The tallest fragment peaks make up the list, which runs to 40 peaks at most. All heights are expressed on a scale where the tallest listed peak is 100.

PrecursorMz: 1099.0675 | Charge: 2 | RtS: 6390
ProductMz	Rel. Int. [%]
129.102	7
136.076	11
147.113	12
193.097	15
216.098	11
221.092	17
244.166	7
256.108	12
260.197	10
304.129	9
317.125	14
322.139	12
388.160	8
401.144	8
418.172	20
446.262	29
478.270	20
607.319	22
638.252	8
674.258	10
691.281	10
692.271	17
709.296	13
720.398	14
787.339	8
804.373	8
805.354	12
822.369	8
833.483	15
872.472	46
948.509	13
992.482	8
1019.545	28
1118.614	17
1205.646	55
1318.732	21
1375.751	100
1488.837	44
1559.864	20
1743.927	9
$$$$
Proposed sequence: GYTNW(ox)AIGLSVADLIESMLK
Estimated probability: 75%
Measured neutral mass: 2196.120 Da
Interpreted peaks: 129.10 [y1-18], 136.08 [imm. Y], 147.11 [y1], 193.10 [a2], 216.10 [internal TN], 221.09 [b2], 260.20 [y2], 304.13 [b3-18], 317.13 [internal NW(ox)], 322.14 [b3], 388.16 [internal NW(ox)A], 418.17 [b4-18], 478.27 [y4], 607.32 [y5], 638.25 [b5], 691.28 [b6-18], 692.27 [b6-17], 709.30 [b6], 720.40 [y6], 804.37 [b7-18], 805.35 [b7-17], 833.48 [y7], 872.47 [y16-18^2+], 948.51 [y8], 992.48 [b9], 1019.55 [y9], 1118.61 [y10], 1205.65 [y11], 1318.73 [y12], 1375.75 [y13], 1488.84 [y14], 1559.86 [y15], 1743.93 [y16-18]

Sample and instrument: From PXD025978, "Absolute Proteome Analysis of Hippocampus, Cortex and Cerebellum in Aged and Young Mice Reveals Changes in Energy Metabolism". The material is from Mus musculus. The proteins had been digested by trypsin. Spectra were acquired by HCD fragmentation; the instrument was Q Exactive HF.